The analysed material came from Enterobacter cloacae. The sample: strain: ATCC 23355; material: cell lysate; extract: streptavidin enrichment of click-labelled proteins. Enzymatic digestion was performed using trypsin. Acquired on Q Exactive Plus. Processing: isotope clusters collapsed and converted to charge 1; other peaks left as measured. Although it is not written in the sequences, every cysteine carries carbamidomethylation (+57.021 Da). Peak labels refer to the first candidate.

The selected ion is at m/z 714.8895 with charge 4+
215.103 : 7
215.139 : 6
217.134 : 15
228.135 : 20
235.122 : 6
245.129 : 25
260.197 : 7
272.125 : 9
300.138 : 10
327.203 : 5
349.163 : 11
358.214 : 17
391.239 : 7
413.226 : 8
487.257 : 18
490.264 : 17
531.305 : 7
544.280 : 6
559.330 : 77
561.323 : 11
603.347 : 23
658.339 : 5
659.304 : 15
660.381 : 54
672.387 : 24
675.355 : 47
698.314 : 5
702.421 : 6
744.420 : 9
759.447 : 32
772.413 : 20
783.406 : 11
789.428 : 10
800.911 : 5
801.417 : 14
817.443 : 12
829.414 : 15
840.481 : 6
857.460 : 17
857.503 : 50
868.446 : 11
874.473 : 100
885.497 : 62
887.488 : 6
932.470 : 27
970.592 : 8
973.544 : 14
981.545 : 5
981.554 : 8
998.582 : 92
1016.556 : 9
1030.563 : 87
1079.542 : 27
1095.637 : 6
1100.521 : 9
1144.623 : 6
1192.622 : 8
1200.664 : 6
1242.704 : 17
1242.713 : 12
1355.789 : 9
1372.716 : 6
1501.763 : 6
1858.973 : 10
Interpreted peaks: y(2) 260.197 | y(3) 391.239 | y(5) 559.330 | y(6) 660.381 | y(7) 759.447 | y(8) 874.473 | y(9) 973.544 | y(10) 1030.563 | y(12) 1200.664 | y(14) 1372.716 | y(15) 1501.763 | y(18) 1858.973 | b(2) 228.135 | b(3) 327.203 | b(6) 675.355 | b(7) 772.413 | b(8) 885.497 | b(9) 998.582 | b(10) 1095.637 | b(11) 1242.704 | b(12) 1355.789 | b(16)++ 857.460 | b(9)-NH3 981.554 | a(7) 744.420 | a(8) 857.503 | a(9) 970.592 | internal VD 215.103 | internal PF-CO 217.134 | internal PH 235.122 | internal PF 245.129 | internal GVD 272.125 | internal PAM 300.138 | internal PHN 349.163 | internal IPF 358.214 | internal PAML 413.226 | internal PFIE 487.257 | internal PFIEG 544.280 | internal PFIEGD 659.304 | internal PHNPII 672.387
Likeliest peptide: INVPHNPIIPFIEGDGIGVDVTPAMLK
Conf.: 0.99
Calculated mass: 2855.5255 Da; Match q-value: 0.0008